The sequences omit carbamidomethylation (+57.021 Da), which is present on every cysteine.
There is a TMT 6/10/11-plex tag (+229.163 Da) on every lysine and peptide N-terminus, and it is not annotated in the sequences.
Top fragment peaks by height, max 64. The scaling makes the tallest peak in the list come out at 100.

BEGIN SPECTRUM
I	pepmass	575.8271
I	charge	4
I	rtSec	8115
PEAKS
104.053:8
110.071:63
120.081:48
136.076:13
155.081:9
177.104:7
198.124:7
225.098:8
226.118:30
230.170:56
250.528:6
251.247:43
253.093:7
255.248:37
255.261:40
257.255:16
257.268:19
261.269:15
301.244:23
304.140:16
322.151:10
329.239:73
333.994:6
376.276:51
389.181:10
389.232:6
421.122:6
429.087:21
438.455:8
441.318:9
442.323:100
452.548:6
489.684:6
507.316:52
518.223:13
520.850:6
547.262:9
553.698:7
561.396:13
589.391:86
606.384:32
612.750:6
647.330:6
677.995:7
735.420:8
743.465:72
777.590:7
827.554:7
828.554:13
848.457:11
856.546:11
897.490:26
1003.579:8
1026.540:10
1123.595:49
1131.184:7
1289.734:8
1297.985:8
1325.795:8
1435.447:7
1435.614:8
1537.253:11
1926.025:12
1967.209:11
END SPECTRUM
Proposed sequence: VIFPGLPSHPQYEVMK
ID confidence: near certain
Other contenders: none in contention
Chemical formula: C103[13C]8H172N22[15N]2O26S
Monoisotopic mass: 2299.2804 Da
Precursor mass error: -0.5 ppm
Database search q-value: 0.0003
Source protein: Cystathionine gamma-lyase (A0A3Q2CUV2)
Residues: 295-310
Stretches of unproven order: P4-G5, P7-H9, Q11-Y12
Annotated peaks:
  104.053 imm(M)
  110.071 imm(H)
  120.081 imm(F)
  136.076 imm(Y)
  155.081 int(PG)
  198.124 int(PQ-CO)
  225.098 int(SH)
  226.118 int(PQ)
  230.170 cleaved tag
  301.244 a(1)
  304.140 int(PSH-H2O)
  322.151 int(PSH)
  329.239 b(1)
  376.276 y(1)
  389.181 int(PQY)
  442.323 b(2)
  507.316 y(2)
  518.223 int(PQYE)
  547.262 int(PSHPQ)
  561.396 a(3)
  589.391 b(3)
  606.384 y(3)
  735.420 y(4)
  743.465 b(5)
  828.554 a(6)
  856.546 b(6)
  897.490 b(14)++
  1026.540 y(6)
  1123.595 y(7)

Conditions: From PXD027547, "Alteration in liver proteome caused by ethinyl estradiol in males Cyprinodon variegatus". The sample was prepared from Cyprinodon variegatus. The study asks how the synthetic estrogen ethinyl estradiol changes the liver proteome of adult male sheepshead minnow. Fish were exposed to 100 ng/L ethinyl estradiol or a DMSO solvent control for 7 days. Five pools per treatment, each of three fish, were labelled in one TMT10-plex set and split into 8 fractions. Experimental condition: run type: fraction series; material: liver; sex: male; TMT mix: 5 ethinyl estradiol 100 ng/L pools and 5 solvent control (DMSO) pools; time: 7 days exposure. Proteins were digested with trypsin. Instrument of acquisition: LTQ Orbitrap Elite.